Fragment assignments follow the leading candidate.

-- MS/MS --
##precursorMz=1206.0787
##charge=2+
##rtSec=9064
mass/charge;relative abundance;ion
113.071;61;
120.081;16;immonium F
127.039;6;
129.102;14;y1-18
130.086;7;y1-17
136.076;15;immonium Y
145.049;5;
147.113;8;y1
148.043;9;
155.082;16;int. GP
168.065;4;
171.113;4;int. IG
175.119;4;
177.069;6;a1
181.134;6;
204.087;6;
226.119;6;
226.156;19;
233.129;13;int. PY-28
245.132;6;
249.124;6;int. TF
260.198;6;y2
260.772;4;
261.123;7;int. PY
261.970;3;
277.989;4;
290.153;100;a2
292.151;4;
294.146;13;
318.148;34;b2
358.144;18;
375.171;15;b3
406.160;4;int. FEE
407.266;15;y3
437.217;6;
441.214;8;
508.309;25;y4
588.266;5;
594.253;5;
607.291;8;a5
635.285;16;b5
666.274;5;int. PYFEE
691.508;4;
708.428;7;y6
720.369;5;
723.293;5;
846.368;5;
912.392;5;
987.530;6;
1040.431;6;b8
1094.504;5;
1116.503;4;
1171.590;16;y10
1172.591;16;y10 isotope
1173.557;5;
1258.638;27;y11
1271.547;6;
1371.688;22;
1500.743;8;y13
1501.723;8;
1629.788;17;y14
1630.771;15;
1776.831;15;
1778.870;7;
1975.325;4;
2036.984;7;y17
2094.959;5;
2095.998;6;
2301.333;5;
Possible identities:
* [+57.0215]-M[+15.9949]IGPYFEELSGQYDTVTFLK (moderate, 70%)

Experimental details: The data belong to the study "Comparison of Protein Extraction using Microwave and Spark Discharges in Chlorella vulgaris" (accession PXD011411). This one is from Chlorella vulgaris. Recorded for this sample: material: whole cells; treatment: spark discharge; extract: pellet; time: directly processed. The protein sample was treated with trypsin for digestion. Fragmentation was carried out by HCD, with Q Exactive as the instrument.